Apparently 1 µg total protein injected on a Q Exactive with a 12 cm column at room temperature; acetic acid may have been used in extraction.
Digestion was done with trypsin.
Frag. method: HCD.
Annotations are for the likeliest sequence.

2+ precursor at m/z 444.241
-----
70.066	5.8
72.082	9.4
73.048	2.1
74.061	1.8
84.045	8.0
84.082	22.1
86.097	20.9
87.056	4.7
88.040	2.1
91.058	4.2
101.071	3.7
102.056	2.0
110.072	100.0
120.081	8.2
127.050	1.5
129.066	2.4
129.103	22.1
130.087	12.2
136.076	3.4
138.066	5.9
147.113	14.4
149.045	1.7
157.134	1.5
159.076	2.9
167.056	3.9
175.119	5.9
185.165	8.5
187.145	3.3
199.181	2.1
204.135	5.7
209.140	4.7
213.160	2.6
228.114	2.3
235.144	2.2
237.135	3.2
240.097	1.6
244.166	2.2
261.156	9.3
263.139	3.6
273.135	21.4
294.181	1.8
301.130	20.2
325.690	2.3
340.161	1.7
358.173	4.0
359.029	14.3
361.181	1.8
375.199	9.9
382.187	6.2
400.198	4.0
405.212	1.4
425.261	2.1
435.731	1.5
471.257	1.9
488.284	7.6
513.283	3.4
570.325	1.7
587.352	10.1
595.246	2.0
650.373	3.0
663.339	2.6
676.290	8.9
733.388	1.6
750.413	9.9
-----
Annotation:
imm(V) 72.08
imm(K-NH3) 84.08
imm(L/I) 86.10
imm(N) 87.06
imm(H) 110.07
y1-H2O+ 129.10
y1-NH3+ 130.09
imm(Y) 136.08
y1+ 147.11
int(VL-CO) 185.17
y2+ 204.14
int(VL) 213.16
int(YV-CO) 235.14
y3+ 261.16
int(YV) 263.14
a2+ 273.14
y6++ 294.18
b2+ 301.13
y4-NH3+ 358.17
y4+ 375.20
b3-H2O+ 382.19
b3+ 400.20
precursor-NH3++ 435.73
y5-NH3+ 471.26
y5+ 488.28
b4+ 513.28
y6-NH3+ 570.33
y6+ 587.35
y7-NH3+ 733.39
y7+ 750.41
Rank 1: HYVLNGGK (0.99)
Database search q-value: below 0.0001